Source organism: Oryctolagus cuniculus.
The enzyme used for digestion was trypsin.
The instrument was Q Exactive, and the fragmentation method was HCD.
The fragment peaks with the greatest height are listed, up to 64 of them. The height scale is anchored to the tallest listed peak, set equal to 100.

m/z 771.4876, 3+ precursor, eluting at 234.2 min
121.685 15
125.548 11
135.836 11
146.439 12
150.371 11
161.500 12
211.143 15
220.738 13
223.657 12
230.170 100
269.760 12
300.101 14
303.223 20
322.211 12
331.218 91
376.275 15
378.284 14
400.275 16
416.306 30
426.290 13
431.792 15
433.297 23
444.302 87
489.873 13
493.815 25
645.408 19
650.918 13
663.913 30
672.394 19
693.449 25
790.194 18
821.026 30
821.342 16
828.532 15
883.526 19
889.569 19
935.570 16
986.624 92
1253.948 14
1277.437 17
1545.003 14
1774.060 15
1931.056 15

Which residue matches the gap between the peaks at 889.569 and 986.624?
Between the peaks lies a gap of 97.055, matching proline (P), for which the residue mass is 97.053.

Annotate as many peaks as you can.
376.28 (y1) | 433.30 (y2) | 693.45 (y4) | 889.57 (y6) | 986.62 (y7) | 493.82 (y7²⁺) | 821.03 (y11²⁺) | 331.22 (b1) | 444.30 (b2) | 672.39 (b4) | 663.91 (b8²⁺) | 426.29 (b2-H2O) | 303.22 (a1) | 416.31 (a2) | 211.14 (int IP) | 883.53 (int PMPISK(tmt)) | 230.17 (whole tag)

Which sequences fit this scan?
(tmt)-TIPMPISK(tmt)PPVFIGK(tmt)
Conf.: confident